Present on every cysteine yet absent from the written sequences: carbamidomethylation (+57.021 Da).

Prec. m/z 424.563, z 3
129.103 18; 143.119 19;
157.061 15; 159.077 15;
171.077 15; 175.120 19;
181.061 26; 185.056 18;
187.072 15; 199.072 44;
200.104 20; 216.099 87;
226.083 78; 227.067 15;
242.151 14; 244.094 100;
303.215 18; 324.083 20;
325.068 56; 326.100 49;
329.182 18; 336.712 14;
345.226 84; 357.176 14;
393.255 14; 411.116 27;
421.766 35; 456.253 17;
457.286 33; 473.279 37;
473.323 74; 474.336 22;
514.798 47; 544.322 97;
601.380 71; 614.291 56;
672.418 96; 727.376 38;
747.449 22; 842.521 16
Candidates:
1) N[+0.9840]QDAGLAQGLRK (prob. 0.75)
2) NQ[+0.9840]DAGLAQGLRK (prob. 0.20)
Localization is not certain.
Source protein: FK506-binding protein-like (FKBPL, Q9UIM3); Precursor neutral mass: 1270.667 Da
Interpreted peaks, taking the likeliest candidate:
129.103,y(1)-H2O
159.077,int DA-CO
187.072,int DA
200.104,int AQ
216.099,a(2)
226.083,b(2)-H2O
227.067,b(2)-NH3
242.151,int AGL
244.094,b(2)
303.215,y(2)
336.712,y(6)++
357.176,int DAGL
393.255,y(7)++
421.766,y(8)++
457.286,y(9)++
473.323,y(4)
514.798,y(10)++
601.380,y(5)
672.418,y(6)
842.521,y(8)

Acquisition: The sample comes from Homo sapiens. The sample was digested using trypsin. Fragmentation used: HCD.